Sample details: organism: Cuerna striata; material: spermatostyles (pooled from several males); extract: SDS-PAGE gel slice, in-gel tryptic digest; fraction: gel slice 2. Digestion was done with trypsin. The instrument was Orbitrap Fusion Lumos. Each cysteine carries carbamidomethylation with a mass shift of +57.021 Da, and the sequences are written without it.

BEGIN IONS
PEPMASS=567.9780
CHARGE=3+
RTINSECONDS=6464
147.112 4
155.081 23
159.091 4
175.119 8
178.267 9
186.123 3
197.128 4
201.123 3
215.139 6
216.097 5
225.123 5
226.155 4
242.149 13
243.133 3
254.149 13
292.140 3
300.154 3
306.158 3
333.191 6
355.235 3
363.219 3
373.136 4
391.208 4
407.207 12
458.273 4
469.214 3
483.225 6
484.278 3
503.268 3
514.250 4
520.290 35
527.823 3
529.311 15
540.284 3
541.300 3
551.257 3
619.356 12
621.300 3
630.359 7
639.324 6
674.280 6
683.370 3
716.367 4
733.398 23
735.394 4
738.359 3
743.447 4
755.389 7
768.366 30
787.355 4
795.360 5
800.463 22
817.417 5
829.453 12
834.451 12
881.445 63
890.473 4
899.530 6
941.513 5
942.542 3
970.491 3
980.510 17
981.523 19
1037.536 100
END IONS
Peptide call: LQIEGVDLTNVLTMR
How sure: 0.99
Modified residues: none; Molecular formula: C73H128N20O24S; Theoretical neutral mass: 1700.9131 Da; Precursor error: -0.5 ppm; Explained intensity: 25%; Bond coverage: 12 of 14; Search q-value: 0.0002; Neutral mass: 1700.912 Da; Order taken from the database: L1-Q2, V6-D7
Explained peaks:
y1 175.119
y2 306.158
y3 407.207
y4 520.290
y5 619.356
y6 733.398
y7 834.451
b2 242.149
b3 355.235
b4 484.278
b5 541.300
b7 755.389
y4-NH3 503.268
y6-NH3 716.367
y7-NH3 817.417
b2-NH3 225.123
b7-NH3 738.359
internal IEG 300.154